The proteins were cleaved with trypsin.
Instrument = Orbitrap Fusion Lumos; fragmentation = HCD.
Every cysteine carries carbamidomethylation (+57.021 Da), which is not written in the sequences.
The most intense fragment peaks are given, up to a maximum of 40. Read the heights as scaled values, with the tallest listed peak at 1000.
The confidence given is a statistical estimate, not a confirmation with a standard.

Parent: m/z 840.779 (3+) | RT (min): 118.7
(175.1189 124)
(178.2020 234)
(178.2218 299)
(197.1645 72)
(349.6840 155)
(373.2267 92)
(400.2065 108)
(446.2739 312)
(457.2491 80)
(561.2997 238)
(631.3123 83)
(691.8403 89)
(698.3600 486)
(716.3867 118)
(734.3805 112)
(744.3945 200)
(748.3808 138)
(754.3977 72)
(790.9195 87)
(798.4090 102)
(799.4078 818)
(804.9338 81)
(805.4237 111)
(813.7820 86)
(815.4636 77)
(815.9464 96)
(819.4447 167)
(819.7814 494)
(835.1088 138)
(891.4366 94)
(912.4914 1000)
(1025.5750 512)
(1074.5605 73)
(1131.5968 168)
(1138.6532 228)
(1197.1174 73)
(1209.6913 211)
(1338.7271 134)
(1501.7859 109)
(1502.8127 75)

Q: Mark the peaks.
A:
- 175.12: y1
- 446.27: y4
- 561.30: y5
- 698.36: y6
- 349.68: y6 2+
- 799.41: y7
- 400.21: y7 2+
- 912.49: y8
- 1025.58: y9
- 1138.65: y10
- 1209.69: y11
- 1338.73: y12
- 1501.79: y13
- 815.46: y14 2+
- 1074.56: y18 2+
- 754.40: y19 3+
- 373.23: b3
- 631.31: b5
- 744.39: b6
- 891.44: b7
- 691.84: b11 2+
- 748.38: b12 2+
- 804.93: b13 2+
- 819.44: precursor-CH4SO 3+
- 835.11: precursor-NH3 3+

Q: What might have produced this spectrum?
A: KMLEEIM[Oxidation]KYEALILTHDASIR (confidence 99%)